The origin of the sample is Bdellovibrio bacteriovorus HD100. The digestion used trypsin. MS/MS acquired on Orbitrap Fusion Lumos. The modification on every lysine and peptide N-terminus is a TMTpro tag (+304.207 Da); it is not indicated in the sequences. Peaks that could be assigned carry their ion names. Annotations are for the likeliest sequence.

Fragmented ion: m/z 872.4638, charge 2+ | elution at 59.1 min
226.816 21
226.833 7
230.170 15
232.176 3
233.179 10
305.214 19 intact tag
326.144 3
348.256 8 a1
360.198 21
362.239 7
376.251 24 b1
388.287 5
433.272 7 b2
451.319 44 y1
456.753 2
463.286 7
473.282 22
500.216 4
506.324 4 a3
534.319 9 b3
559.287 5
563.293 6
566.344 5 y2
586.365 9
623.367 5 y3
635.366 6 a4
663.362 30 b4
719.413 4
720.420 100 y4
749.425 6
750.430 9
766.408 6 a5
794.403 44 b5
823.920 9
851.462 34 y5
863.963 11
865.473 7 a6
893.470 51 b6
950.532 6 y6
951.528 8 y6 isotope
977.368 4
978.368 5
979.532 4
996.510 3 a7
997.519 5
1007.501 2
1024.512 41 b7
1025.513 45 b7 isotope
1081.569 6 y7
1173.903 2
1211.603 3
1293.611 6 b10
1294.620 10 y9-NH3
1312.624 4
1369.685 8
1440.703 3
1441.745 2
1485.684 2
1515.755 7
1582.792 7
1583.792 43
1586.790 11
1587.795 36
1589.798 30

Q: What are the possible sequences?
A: AGTEMVMPGDK - 99%

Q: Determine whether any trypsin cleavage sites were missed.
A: The peptide contains none.

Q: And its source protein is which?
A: Elongation factor Tu (tuf, Q6MJ00), residues 348 to 358.

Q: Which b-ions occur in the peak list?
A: b1, b2, b3, b4, b5, b6, b7 and b10.